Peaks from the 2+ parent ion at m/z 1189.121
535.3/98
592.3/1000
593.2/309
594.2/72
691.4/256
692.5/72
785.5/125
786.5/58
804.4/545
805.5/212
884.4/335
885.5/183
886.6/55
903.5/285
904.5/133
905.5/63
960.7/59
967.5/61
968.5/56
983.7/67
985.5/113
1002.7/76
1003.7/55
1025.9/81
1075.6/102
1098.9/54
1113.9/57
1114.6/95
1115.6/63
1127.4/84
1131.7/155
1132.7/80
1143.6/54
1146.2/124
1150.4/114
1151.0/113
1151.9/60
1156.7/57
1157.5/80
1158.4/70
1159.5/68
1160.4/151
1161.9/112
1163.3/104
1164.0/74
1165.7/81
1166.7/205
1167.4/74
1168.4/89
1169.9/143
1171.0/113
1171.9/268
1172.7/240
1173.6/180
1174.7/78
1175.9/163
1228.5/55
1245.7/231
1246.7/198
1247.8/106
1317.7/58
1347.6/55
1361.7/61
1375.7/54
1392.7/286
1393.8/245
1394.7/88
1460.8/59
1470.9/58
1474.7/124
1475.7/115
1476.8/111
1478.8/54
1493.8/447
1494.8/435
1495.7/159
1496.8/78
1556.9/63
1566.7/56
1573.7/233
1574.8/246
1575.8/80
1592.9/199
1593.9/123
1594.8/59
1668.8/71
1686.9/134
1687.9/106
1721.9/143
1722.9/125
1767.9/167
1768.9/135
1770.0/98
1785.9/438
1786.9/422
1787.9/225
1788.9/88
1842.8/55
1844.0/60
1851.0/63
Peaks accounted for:
  535.3 y5
  592.3 y6
  691.4 y7
  804.4 y8
  903.5 y9
  1002.7 y10
  1131.7 y11
  1245.7 y12
  1392.7 y13
  1493.8 y14
  1592.9 y15
  1721.9 y16
  785.5 b8
  884.4 b9
  1474.7 b14
  1573.7 b15
  1686.9 b16
  1785.9 b17
  1842.8 b18
  967.5 b10-H2O
  1668.8 b16-H2O
  1767.9 b17-H2O
  1347.6 a13
  985.5 b10 or y10-NH3
  1114.6 y11-NH3 or b11-H2O
  593.2 y6 iso1
  692.5 y7 iso1
  805.5 y8 iso1
  904.5 y9 iso1
  1003.7 y10 iso1
  1246.7 y12 iso1
  1393.8 y13 iso1
  1494.8 y14 iso1
  1593.9 y15 iso1
  1687.9 b16 iso1
  1722.9 y16 iso1
  1786.9 b17 iso1
  1844.0 b18 iso1
Plausible peptides:
1. LDVEAGAEVTFNEVVLVGGETTK, probability 90%
Modified residues: none
Calculated monoisotopic mass: 2376.2060 Da
Explained intensity: 57%
Bond coverage: 12 of 22
Source protein: Large ribosomal subunit protein bL21 (rplU, Q8E4G1)
Location: 27-49
Protein's organism: Streptococcus agalactiae
Precursor neutral mass: 2376.227 Da

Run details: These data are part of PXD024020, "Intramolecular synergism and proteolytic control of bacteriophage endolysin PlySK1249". Species in the dataset: Streptococcus agalactiae FSL S3-026 and Streptococcus dysgalactiae subsp. equisimilis SK1249. The sample was digested using trypsin. Low-resolution MS/MS; allow 0.5 m/z on fragment masses.